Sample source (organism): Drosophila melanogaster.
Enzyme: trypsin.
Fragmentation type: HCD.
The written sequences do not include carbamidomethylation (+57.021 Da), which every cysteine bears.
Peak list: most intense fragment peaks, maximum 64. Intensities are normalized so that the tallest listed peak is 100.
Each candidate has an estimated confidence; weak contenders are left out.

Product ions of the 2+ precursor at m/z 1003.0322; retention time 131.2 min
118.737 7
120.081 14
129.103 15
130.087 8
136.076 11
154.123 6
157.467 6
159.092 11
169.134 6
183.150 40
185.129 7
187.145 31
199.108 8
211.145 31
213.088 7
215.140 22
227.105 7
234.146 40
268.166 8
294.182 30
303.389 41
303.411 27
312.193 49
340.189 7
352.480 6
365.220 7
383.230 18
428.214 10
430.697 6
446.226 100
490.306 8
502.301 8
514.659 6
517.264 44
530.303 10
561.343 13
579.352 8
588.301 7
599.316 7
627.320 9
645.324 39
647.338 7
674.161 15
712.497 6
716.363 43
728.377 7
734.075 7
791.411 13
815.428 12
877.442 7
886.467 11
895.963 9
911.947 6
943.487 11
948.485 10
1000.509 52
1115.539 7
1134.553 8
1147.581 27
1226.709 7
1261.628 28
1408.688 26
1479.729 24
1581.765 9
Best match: TLPLTAFNFGGAVAGAAPDSK
Confidence: high, 99%
Modifications: none | Chemical formula: C91H141N23O28 | Monoisotopic mass: 2004.0316 Da | Error: +9.1 ppm | Intensity explained: 70% | Bond coverage: 16 of 20 | Taxon: Drosophila melanogaster | Peptide ends: one end was not made by the enzyme
Marked peaks:
- 120.081: imm F
- 129.103: y1-H2O
- 130.087: y1-NH3
- 183.150: internal-LP-CO
- 187.145: a2
- 211.145: internal-LP
- 213.088: internal-PD
- 215.140: b2
- 234.146: y2
- 294.182: b3-H2O
- 312.193: b3
- 383.230: internal-PLTA
- 428.214: y4-H2O
- 446.226: y4
- 517.264: y5
- 530.303: internal-PLTAF
- 579.352: b6-H2O
- 588.301: y6
- 645.324: y7
- 716.363: y8
- 815.428: y9
- 886.467: y10
- 895.963: y19^2
- 943.487: y11
- 1000.509: y12
- 1147.581: y13
- 1261.628: y14
- 1408.688: y15
- 1479.729: y16